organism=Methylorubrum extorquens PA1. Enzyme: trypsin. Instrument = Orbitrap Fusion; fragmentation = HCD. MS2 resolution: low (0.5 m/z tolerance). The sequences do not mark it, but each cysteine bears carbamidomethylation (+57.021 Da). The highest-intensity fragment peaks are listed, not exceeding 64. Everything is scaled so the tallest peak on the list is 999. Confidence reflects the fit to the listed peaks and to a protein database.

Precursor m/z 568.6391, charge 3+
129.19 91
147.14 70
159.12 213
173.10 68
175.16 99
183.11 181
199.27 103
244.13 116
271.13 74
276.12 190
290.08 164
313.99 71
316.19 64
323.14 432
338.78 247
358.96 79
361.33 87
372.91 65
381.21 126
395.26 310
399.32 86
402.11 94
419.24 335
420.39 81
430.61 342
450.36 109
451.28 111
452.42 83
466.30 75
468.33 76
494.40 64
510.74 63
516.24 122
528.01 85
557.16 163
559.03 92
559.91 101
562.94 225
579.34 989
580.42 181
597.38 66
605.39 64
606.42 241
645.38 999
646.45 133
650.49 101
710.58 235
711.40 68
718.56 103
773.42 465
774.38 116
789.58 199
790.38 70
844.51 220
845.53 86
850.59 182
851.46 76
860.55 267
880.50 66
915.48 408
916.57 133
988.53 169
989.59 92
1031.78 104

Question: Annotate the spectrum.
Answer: 175.16 (y1), 419.24 (y3), 645.38 (y5), 323.14 (y5^2+), 358.96 (y6^2+), 773.42 (y7), 844.51 (y8), 915.48 (y9), 451.28 (b3), 579.34 (b4), 338.78 (b5^2+), 789.58 (b6), 395.26 (b6^2+), 860.55 (b7), 430.61 (b7^2+), 466.30 (b8^2+), 988.53 (b9), 129.19 (a1), 276.12 (a2), 562.94 (parent-H2O^3+), 420.39 (y3 iso1), 580.42 (b4 iso1), 646.45 (y5 iso1), 790.38 (b6 iso1), 845.53 (y8 iso1), 916.57 (y9 iso1), 989.59 (b9 iso1)

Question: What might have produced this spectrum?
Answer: RFFQPLAAGAPEPFR
Confidence: 99%

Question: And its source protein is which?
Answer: CoA ester lyase (BK022_25435, A0A1S1NV59), residues 6 to 20; it is shared, with other genes numbering 2.

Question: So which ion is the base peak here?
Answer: The ion at m/z 645.38 is y5, corresponding to the last 5 residues (PEPFR), charge 1+.